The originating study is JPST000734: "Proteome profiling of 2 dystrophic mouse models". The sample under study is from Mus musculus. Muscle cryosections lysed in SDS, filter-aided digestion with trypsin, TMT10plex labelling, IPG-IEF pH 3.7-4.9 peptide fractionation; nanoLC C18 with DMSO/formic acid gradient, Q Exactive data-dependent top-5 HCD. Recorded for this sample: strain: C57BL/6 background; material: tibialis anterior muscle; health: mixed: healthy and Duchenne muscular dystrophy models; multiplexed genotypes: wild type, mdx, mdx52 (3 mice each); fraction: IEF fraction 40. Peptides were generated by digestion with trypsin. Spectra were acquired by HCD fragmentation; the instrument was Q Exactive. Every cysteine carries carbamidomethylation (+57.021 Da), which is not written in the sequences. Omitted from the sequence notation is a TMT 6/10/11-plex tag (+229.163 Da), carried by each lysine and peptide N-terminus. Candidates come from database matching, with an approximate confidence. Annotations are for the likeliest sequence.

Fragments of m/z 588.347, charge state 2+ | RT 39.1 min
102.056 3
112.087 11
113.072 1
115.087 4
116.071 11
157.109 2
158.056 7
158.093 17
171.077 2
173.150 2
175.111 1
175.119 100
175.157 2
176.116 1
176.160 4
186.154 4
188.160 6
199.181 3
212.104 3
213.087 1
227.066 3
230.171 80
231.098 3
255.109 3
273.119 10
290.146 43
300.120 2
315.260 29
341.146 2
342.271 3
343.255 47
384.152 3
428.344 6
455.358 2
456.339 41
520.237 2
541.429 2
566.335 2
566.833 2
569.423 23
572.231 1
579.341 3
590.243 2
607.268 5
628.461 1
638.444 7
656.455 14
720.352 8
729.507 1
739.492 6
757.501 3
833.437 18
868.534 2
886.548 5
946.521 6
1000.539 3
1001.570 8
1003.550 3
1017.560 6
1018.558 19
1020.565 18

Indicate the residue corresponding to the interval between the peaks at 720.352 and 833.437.
Observed 113.085, residue mass 113.084, matched to leucine or isoleucine (L/I).

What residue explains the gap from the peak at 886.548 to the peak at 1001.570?
The observed gap, 115.022, agrees with the residue mass of aspartate (D), 115.027.

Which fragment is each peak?
y1 175.119
y2 290.146
y4 520.237
y5 607.268
y6 720.352
y7 833.437
b1 343.255
b2 456.339
b3 569.423
b4 656.455
b5 757.501
b6 886.548
b7 1001.570
y1-H2O 157.109
y1-NH3 158.093
y2-NH3 273.119
y5-NH3 590.243
b4-H2O 638.444
b5-H2O 739.492
b6-H2O 868.534
a1 315.260
a2 428.344
a3 541.429
a4 628.461
a5 729.507
p-H2O++ 579.341
int TE-H2O 213.087
int TE 231.098
immonium E 102.056
immonium R-NH3 112.087
cleaved tag 230.171

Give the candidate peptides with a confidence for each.
  IILSTEDR: 0.99

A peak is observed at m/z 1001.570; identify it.
Ion: b7. m/z: 1001.570. Corresponds to the first 7 residues (IILSTED), charge 1+.

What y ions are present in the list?
y1, y2, y4, y5, y6 and y7.